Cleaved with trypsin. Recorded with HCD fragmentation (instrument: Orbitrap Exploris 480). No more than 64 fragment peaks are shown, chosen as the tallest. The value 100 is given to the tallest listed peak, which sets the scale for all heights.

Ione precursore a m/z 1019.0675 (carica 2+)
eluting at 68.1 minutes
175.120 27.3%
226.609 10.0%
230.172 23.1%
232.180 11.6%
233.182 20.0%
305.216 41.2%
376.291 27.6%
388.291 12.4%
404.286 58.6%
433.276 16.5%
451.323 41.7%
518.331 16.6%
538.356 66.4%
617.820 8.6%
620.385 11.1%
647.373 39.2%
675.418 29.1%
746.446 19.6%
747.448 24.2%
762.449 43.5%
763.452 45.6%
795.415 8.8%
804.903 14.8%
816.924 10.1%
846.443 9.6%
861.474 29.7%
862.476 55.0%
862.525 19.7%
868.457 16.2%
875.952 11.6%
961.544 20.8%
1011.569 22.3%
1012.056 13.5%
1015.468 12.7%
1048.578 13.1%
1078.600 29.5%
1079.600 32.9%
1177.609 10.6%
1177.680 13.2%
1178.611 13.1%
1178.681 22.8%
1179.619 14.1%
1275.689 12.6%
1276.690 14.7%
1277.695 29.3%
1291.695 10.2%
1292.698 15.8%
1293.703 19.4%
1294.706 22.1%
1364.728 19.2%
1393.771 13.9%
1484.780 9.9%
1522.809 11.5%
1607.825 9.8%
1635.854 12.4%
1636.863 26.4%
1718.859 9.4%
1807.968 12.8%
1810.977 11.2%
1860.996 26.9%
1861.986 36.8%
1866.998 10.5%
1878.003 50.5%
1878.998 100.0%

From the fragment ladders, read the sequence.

Given a precursor m/z of 1019.0675 and a charge of 2+, the neutral mass equals 2036.120 Da.

y series, read from the C-terminus, beginning at water plus a proton (19.018):
y1 451.323: +432.305 = K(+304.21)
y2 538.356: +87.033 = S
y3 675.418: +137.062 = H
y4 762.449: +87.031 = S
y? 1291.695: +529.246 = a stretch that the mass alone does not identify
From the last y ion to the intact peptide (MH+): 745.43 = a stretch that the mass alone does not identify

b series, read from the N-terminus, starting from a proton (1.007):
b1 404.286: +403.279 = V with the terminal +304.21
b2 518.331: +114.045 = N
b3 647.373: +129.042 = E
b4 746.446: +99.073 = V
b5 861.474: +115.028 = D
b? 1275.689: +414.215 = a stretch that the mass alone does not identify

From these steps alone: [TMTpro]-VNEVD<414.215>SHSK[TMTpro].

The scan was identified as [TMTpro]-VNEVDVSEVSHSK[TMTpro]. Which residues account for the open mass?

414.215: VSEV, 414.211 by calculation
The whole peptide comes to 2036.104 Da, against 2036.120 measured.

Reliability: near certain, 99%
Annotation: 451.323 -> y1, 538.356 -> y2, 675.418 -> y3, 762.449 -> y4, 1291.695 -> y9, 404.286 -> b1, 518.331 -> b2, 647.373 -> b3, 746.446 -> b4, 861.474 -> b5, 1275.689 -> b9, 376.291 -> a1, 305.216 -> intact tag, 1276.690 -> b9 13C, 1292.698 -> y9 13C, 1293.703 -> y9 13C2, 1294.706 -> y9 13C3